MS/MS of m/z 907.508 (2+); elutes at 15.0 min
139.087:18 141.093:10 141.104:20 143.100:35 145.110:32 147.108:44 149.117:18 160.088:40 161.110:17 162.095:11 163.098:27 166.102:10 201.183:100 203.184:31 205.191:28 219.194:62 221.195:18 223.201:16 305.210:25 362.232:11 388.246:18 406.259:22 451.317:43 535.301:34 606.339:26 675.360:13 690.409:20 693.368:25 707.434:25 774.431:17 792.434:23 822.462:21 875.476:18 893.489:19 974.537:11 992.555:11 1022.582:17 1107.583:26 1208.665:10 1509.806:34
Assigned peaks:
- y1 +K[iTRAQ8plex], 451.317
- y3 +QQ, 707.434
- y4 +D, 822.462
- y6 +TV, 1022.582
- y8 +SV, 1208.665
- b1 +[iTRAQ8plex]-T, 406.259
- b2 +E, 535.301
- b3 +A, 606.339
- b4 +S, 693.368
- b5 +V, 792.434
- b6 +T, 893.489
- b7 +V, 992.555
- b8 +D, 1107.583
- y3-NH3, 690.409
- b4-H2O, 675.360
- b5-H2O, 774.431
- b6-H2O, 875.476
- b7-H2O, 974.537
- intact tag, 305.210
Likeliest peptide: [iTRAQ8plex]-TEASVTVDQQK[iTRAQ8plex] - 0.99
Mods: an iTRAQ 8-plex tag on the N-terminus and an iTRAQ 8-plex tag on K11; Elemental formula: C63[13C]14H132N20[15N]2O27; Monoisotopic mass: 1813.0043 Da; Bond coverage: 9 of 10; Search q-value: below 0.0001; Observed mass: 1813.001 Da

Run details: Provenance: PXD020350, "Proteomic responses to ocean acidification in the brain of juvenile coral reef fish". Taxon: Acanthochromis polyacanthus. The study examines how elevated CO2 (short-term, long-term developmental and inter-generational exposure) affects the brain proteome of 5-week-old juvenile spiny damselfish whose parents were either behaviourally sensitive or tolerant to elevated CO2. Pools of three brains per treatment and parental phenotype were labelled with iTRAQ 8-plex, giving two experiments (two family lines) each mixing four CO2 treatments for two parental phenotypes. Enzyme: trypsin. Instrument used: Q Exactive HF.